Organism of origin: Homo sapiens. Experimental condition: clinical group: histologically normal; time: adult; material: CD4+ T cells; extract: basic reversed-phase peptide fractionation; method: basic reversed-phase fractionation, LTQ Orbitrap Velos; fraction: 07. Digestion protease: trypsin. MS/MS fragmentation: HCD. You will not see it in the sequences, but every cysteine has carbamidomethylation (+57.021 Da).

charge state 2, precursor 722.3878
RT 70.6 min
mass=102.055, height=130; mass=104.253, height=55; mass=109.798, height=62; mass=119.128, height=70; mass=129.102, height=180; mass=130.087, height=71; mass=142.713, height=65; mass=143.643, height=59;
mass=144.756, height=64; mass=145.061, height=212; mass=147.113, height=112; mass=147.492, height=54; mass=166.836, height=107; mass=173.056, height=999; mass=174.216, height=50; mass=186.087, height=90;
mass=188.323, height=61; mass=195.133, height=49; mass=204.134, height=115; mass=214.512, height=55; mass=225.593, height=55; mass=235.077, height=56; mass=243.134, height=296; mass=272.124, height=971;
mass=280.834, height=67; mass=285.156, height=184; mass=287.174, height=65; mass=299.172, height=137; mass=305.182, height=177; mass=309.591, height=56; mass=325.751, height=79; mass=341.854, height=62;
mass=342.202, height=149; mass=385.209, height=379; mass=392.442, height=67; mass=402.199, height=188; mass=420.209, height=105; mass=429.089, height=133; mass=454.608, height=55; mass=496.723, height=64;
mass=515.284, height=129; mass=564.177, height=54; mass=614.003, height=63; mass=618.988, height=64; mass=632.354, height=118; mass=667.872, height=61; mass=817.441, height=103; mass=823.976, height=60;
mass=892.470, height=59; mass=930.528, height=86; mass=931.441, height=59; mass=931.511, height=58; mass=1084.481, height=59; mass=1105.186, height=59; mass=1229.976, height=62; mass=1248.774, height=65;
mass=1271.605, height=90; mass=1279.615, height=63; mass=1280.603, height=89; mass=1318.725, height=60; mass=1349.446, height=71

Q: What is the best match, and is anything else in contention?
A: {"[Carbamyl]-EVLELGQVLDTGK": "99%"}

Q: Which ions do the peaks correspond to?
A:
147.113  y1 +K
204.134  y2 +G
305.182  y3 +T
420.209  y4 +D
817.441  y8
930.528  y9 +L
173.056  b1 +[Carbamyl]-E
272.124  b2 +V
385.209  b3 +L
129.102  y1-H2O
130.087  y1-NH3
287.174  y3-H2O
402.199  y4-H2O
515.284  y5-H2O
145.061  a1
186.087  int. GQ
243.134  int. LE
285.156  int. GQV
299.172  int. LGQ
342.202  int. VLE
102.055  imm E